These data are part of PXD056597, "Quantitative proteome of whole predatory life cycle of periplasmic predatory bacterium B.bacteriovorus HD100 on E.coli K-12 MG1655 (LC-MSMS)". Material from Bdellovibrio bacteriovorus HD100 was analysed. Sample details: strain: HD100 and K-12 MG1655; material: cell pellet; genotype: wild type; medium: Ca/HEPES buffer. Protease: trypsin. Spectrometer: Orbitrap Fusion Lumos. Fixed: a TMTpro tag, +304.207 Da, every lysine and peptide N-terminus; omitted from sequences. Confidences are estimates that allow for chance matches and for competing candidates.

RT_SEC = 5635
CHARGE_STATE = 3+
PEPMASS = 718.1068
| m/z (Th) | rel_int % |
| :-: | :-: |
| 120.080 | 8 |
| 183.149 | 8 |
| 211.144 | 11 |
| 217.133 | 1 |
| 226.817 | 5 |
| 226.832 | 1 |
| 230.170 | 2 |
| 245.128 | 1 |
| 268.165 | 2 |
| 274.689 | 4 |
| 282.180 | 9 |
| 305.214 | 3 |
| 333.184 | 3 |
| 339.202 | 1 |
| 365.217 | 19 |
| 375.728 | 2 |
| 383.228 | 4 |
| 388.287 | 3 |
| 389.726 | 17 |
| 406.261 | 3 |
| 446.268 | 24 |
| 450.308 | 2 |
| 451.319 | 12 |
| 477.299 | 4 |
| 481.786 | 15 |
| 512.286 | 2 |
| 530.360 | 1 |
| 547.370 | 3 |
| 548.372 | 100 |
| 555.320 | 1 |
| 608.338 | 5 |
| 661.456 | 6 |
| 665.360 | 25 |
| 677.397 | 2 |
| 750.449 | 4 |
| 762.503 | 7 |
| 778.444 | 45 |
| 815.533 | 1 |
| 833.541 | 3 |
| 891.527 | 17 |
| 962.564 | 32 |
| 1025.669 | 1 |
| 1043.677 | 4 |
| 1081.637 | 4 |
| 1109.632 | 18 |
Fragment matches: y1 +K = 451.319, y2 +P = 548.372, y2++ = 274.689, y3 +L = 661.456, y4 +T = 762.503, y5 +A = 833.541, y7 +PL = 1043.677, b1 +T = 406.261, b2 +A = 477.299, b3 +M = 608.338, b4 +G = 665.360, b5 +I = 778.444, b6 +L = 891.527, b7 +A = 962.564, b8 +F = 1109.632, y2-H2O = 530.360, y5-H2O = 815.533, y7-H2O = 1025.669, a5 = 750.449, a8 = 1081.637, internal PL-CO = 183.149, internal PL = 211.144, internal FP-CO = 217.133, internal FP = 245.128, internal PLA = 282.180, internal PLAT = 383.228, imm(F) = 120.080, whole tag = 305.214
Shortlist:
* TAMGILAFPLATLPK (99%)
Elemental formula: C89[13C]14H172N18[15N]4O24S; From protein: Selenide, water dikinase (selD, Q6MK42); Residues: 101-115; Neutral mass: 2151.299 Da; Residues whose order the peaks leave open: P9-L10